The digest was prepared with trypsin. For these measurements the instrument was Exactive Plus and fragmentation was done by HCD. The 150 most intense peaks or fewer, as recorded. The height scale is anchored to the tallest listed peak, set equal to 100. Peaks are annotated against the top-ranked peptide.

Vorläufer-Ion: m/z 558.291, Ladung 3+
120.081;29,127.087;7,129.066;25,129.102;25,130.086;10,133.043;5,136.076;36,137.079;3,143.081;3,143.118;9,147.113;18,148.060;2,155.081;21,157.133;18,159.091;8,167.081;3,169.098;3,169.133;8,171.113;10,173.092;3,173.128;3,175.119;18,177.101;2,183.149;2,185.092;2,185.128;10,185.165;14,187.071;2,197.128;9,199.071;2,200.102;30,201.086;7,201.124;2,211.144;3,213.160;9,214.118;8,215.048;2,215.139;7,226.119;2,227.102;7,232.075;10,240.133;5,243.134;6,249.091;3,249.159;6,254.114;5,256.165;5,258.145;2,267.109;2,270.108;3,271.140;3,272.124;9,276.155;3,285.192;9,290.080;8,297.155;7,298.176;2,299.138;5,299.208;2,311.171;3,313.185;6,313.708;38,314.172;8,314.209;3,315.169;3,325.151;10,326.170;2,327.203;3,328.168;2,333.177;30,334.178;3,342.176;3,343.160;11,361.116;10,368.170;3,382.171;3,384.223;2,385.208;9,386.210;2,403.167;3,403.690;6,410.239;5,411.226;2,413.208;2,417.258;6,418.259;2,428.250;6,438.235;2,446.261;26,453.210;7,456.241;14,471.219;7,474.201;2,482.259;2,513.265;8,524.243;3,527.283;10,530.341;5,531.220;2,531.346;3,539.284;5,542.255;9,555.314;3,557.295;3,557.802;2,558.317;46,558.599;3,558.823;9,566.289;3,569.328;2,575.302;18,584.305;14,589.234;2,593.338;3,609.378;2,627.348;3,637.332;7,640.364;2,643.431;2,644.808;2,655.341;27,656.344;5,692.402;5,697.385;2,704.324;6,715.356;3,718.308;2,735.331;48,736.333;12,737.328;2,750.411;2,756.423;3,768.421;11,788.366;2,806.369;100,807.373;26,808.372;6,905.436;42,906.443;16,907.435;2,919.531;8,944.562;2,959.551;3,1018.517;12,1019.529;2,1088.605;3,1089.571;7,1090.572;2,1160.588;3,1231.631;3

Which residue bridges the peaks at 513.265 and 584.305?
The distance between the peaks is 71.040, which fits the residue mass of alanine (A), 71.037.

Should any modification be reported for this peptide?
Yes, the peptide carries carbamidomethylation on C12.

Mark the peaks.
b2 129.066
y1-18 129.102
y1-17 130.086
imm. C(cam) 133.043
internal AA 143.081
internal VA-28 143.118
y1 147.113
internal AI-28 157.133
internal VA 171.113
internal EA-28 173.092
internal AI 185.128
internal LV-28 185.165
internal GE 187.071
b3 200.102
internal EA 201.086
internal LV 213.160
internal AAA 214.118
internal IE-28 215.139
internal AC(cam) 232.075
internal IE 243.134
internal EAA-18 254.114
internal AAI 256.165
y2-18 258.145
internal EAA 272.124
y2 276.155
a4 285.192
internal C(cam)E 290.080
b4 313.185
internal AIE 314.172
y3-18 315.169
internal AAAL 327.203
y3 333.177
y3 isotope 334.178
internal EAAA 343.160
internal AC(cam)E 361.116
y6^2+ 368.170
internal AAIE 385.208
internal AAIE isotope 386.210
y7^2+ 403.690
y4-18 428.250
y4 446.261
internal AC(cam)EL 474.201
b6 513.265
y16^3+ 539.284
b7-18 566.289
y5 575.302
b7 584.305
a8 627.348
b8-18 637.332
b8 655.341
b8 isotope 656.344
y6-17 718.308
y6 735.331
y6 isotope 736.333
b9-18 750.411
b9 768.421
y7-18 788.366
y7 806.369
y7 isotope 807.373
y7 2nd isotope 808.372
y8 905.436
y8 isotope 906.443
y9 1018.517
y9 isotope 1019.529
y10 1089.571
y10 isotope 1090.572
y11 1160.588
y12 1231.631

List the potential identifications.
1. GAAIEAAALVAC(cam)ELGEK (99%)